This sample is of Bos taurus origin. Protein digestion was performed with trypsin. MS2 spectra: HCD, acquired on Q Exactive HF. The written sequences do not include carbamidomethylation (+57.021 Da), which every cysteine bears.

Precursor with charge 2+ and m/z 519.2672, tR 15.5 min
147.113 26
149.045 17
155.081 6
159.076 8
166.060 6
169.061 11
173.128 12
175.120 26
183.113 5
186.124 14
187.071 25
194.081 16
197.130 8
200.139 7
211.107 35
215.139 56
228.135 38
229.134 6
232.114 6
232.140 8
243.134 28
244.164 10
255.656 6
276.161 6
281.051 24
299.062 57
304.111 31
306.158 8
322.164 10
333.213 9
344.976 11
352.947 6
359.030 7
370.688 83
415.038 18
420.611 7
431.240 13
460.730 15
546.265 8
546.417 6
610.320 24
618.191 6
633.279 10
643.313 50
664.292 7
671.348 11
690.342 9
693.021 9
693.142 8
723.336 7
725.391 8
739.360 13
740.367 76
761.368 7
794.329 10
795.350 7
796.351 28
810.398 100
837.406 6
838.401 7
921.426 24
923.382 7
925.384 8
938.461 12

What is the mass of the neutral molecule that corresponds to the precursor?
The m/z less the proton mass (1.00728), all multiplied by 2, is 1036.520 Da.

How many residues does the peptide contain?
9 residues in total.

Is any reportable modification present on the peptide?
The answer is no.

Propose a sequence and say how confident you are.
VQAEYNSVK 99%

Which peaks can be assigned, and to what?
y1 +K = 147.113 | y3 +SV = 333.213 | y5 +YN = 610.320 | y6 +E = 739.360 | y7 +A = 810.398 | y8 +Q = 938.461 | b2 +VQ = 228.135 | y8-NH3 = 921.426 | y8-H2O 2+ = 460.730 | b2-NH3 = 211.107 | a2 = 200.139
Further peaks fit a co-eluting peptide: EGIPPDQQR (2+, m/z 520.26): y1 = 175.120 | b2 = 187.071 | y3 = 431.240 | y4 = 546.265 | y5 = 643.313 | y6 = 740.367